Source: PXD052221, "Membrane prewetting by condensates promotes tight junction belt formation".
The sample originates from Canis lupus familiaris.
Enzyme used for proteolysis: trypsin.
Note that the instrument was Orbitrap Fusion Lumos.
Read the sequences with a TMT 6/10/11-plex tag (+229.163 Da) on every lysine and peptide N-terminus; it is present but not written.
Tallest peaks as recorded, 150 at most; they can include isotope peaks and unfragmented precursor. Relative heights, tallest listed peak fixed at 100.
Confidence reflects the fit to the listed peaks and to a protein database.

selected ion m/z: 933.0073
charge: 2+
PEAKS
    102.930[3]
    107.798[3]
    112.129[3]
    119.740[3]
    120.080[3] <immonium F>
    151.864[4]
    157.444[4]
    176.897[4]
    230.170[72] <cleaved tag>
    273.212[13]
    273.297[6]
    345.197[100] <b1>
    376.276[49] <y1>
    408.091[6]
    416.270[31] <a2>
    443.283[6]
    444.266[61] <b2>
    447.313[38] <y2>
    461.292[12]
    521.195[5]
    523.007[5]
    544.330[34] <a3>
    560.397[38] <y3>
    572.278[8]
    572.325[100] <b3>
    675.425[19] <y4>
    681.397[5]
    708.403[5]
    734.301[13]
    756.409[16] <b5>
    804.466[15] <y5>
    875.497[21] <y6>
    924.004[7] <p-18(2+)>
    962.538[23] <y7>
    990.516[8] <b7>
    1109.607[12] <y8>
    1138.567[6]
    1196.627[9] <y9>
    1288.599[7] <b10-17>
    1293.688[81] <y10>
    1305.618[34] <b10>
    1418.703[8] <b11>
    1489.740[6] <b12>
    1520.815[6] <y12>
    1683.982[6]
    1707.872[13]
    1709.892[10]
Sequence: DVQPSFSAEDIAK
Certainty: 99%
Modified residues: only the fixed ones | Formula: C77[13C]8H135N17[15N]2O27 | Mass error: +0.9 ppm | Cleavages seen: 12 of 12 | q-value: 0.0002 | Observed mass: 1864.000 Da